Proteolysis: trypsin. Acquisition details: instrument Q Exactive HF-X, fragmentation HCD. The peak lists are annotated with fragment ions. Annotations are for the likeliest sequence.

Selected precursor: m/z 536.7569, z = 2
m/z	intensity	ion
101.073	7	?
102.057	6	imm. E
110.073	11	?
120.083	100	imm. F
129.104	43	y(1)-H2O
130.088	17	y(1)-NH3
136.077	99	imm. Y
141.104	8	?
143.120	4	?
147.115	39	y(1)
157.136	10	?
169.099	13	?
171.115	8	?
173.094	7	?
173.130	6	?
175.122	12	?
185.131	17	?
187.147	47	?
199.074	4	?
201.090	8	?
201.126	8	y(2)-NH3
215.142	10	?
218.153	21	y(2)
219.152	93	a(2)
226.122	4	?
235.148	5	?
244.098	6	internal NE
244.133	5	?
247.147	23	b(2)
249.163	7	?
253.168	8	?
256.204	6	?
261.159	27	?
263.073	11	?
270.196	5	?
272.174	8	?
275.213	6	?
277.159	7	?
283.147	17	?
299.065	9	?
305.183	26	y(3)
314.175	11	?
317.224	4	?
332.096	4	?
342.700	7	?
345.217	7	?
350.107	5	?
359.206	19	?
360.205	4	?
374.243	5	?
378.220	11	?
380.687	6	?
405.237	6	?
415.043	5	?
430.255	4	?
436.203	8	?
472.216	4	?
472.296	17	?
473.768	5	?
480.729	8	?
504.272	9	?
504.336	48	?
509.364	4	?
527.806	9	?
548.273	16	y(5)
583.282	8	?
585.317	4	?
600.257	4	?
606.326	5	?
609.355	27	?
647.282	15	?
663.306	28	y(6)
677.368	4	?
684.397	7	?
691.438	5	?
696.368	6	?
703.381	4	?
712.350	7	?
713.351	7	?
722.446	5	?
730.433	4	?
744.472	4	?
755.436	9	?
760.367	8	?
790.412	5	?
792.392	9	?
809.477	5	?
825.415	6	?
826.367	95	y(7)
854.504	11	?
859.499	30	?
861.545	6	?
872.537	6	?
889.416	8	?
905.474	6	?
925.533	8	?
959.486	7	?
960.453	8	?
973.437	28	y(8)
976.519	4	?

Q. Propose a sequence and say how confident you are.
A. VFYDNESAK (confident)

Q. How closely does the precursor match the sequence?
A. Compared with the calculated m/z (536.7509), the error amounts to +11.1 ppm.

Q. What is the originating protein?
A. Nucleoid-associated protein (C122C_1546, A0A9Q3SWY7, Leuconostoc gasicomitatum), residues 242 to 250.